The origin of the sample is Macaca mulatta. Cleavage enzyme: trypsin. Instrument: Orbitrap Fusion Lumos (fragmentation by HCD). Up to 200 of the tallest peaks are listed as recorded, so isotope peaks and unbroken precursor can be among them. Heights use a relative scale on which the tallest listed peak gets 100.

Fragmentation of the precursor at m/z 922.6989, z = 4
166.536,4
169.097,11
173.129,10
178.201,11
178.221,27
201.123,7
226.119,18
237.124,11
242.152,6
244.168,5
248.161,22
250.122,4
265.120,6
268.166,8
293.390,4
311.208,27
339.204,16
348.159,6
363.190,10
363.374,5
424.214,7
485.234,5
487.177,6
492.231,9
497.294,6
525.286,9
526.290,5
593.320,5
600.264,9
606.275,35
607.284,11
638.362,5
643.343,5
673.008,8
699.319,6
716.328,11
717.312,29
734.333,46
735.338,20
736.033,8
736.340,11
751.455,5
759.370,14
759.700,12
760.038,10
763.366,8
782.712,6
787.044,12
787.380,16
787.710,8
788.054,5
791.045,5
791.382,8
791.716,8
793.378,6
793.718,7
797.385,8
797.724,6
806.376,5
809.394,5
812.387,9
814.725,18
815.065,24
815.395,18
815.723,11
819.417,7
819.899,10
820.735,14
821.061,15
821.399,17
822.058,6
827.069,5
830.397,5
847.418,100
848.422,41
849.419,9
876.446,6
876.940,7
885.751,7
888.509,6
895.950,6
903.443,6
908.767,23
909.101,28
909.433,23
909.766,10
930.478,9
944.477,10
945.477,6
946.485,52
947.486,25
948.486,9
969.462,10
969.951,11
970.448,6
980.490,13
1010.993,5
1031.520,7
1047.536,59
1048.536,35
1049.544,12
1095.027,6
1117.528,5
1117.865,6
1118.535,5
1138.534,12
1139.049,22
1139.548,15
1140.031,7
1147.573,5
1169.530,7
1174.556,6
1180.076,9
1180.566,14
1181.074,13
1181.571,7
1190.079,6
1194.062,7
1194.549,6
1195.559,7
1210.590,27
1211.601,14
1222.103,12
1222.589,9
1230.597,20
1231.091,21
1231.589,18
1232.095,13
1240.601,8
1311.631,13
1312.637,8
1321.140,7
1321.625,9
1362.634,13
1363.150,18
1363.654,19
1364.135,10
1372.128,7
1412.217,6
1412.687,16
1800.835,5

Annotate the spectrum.
y2 248.161, y3 363.190, y4 492.231, y5 606.275, y6 734.333, y7 847.418, y7++ 424.214, y8 946.485, y9 1047.536, y10 1210.590, y11 1311.631, y12 1412.687, y16 1800.835, y17++ 969.462, b2 169.097, b3 226.119, b4 339.204, b5 525.286, b6 638.362, b7 751.455, b8 888.509, b14++ 819.417, b16++ 944.477, b20++ 1138.534, b20+++ 759.370, b23++ 1321.140, y6-H2O 716.328, y6-NH3 717.312, y7-NH3 830.397, y21-NH3++ 1194.062, b21-H2O++ 1180.076, b22-H2O++ 1230.597, b24-H2O++ 1362.634, a4 311.208, internal VT-CO 173.129, internal VT 201.123, internal TY-CO 237.124, internal LQ 242.152, internal TY 265.120, internal PGI 268.166, internal LQNE 485.234, internal QNED 487.177, b5 iso1 526.290, y5 iso1 607.284, y6 iso1 735.338, y6 iso2 736.340, b20+++ iso1 759.700, b20+++ iso2 760.038, y7 iso1 848.422, y7 iso2 849.419, y8 iso1 947.486, y8 iso2 948.486, y9 iso1 1048.536, y9 iso2 1049.544, y10 iso1 1211.601, b22-H2O++ iso1 1231.091, b22-H2O++ iso2 1231.589, b22-H2O++ iso3 1232.095, y11 iso1 1312.637

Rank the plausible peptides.
APGIWLLHC(cam)HVTDHIHAGMETTYTVLQNEDTK (secure)

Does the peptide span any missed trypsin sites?
No missed cleavages.

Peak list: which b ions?
b2, b3, b4, b5, b6, b7, b8, b14, b16, b20 and b23.

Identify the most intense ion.
m/z 847.418 is assigned as y7, that is, the last 7 residues (LQNEDTK), charge 1+.